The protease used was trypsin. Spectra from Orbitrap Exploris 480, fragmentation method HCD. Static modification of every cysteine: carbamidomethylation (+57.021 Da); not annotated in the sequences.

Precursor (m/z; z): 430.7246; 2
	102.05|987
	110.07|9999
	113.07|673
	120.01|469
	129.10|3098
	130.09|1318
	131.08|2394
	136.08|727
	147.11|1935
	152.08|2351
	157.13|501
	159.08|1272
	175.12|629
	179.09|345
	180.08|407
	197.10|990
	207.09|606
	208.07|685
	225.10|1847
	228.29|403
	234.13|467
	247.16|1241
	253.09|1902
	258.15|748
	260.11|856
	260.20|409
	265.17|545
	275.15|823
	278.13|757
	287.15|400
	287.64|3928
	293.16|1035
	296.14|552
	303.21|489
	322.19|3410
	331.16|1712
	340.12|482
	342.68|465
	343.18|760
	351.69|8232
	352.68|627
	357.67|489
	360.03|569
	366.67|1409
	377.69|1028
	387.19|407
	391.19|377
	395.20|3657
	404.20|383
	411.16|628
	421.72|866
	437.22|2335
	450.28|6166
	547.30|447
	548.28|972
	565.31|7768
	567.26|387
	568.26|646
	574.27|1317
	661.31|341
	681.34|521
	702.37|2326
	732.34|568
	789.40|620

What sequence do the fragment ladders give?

Charge 2+ and m/z 430.7246 put the neutral mass of the precursor at 859.435 Da.

y ladder, read from the C-terminal end, beginning with water plus a proton (19.018):
y1 147.11: +128.09 = K
y2 303.21: +156.10 = R
y3 450.28: +147.07 = F
y4 565.31: +115.03 = D
y5 702.37: +137.06 = H
y6 789.40: +87.03 = S
The whole peptide (MH+) lies 71.04 above the last y ion, matching A

We read the b series from the N-terminus, starting from a proton (1.007):
b2 159.08: +158.07 = a gap that fits A + S, or G + T (order open)
b3 296.14: +137.06 = H
b4 411.16: +115.02 = D
Whole peptide (MH+, less water) minus the last b ion: 431.27 = a gap that this step does not resolve

Matched to ASHDFRK, 859.430 Da calc.

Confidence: almost certain, 99%
Fragment annotation: imm(H) at 110.07; y1-H2O+ at 129.10; y1-NH3+ at 130.09; a2+ at 131.08; y1+ at 147.11; b2+ at 159.08; int SH-CO at 197.10; int SH-H2O at 207.09; int SH at 225.10; int HD at 253.09; b3-H2O+ at 278.13; b3+ at 296.14; y2+ at 303.21; int SHD at 340.12; y5-H2O++ at 342.68; y5-NH3++ at 343.18; y5++ at 351.69; b6++ at 357.67; y6++ at 395.20; b4+ at 411.16; parent-H2O++ at 421.72; y3+ at 450.28; y4-H2O+ at 547.30; y4-NH3+ at 548.28; y4+ at 565.31; y5+ at 702.37; y6+ at 789.40